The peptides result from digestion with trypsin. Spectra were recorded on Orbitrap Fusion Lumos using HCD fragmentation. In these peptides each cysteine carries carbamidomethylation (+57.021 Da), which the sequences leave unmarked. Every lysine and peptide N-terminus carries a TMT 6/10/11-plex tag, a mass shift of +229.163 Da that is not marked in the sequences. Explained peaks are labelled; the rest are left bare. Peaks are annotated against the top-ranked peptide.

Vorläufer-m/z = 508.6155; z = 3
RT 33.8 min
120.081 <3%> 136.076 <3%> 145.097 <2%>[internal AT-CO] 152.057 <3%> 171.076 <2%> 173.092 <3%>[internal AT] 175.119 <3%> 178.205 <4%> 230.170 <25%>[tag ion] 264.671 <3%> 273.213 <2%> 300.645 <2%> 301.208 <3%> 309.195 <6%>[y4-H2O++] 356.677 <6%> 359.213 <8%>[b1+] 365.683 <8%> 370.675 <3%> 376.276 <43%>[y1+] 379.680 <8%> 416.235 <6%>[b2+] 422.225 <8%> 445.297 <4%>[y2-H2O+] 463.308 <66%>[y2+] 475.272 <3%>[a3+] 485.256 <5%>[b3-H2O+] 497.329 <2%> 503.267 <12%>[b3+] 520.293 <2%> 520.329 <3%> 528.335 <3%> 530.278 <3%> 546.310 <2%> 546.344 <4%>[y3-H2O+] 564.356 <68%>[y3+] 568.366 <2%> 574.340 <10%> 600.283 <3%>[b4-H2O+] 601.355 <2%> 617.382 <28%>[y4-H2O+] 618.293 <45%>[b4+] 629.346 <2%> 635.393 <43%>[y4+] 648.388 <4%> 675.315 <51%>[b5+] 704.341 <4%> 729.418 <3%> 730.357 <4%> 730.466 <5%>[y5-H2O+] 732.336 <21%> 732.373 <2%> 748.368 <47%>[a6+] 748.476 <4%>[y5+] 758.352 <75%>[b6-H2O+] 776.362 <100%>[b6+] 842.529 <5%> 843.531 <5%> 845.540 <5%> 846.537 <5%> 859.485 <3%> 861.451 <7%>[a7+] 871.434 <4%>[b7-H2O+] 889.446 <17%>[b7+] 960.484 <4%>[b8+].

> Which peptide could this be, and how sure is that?
#1 EGSDGTLATSK, very strong, 99%

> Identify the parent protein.
Signal recognition particle receptor subunit alpha (Srpra, Q9DBG7), residues 175 to 185.

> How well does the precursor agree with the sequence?
Expected m/z 508.6154; deviation +0.1 ppm.

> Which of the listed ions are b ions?
b1, b2, b3, b4, b5, b6, b7 and b8.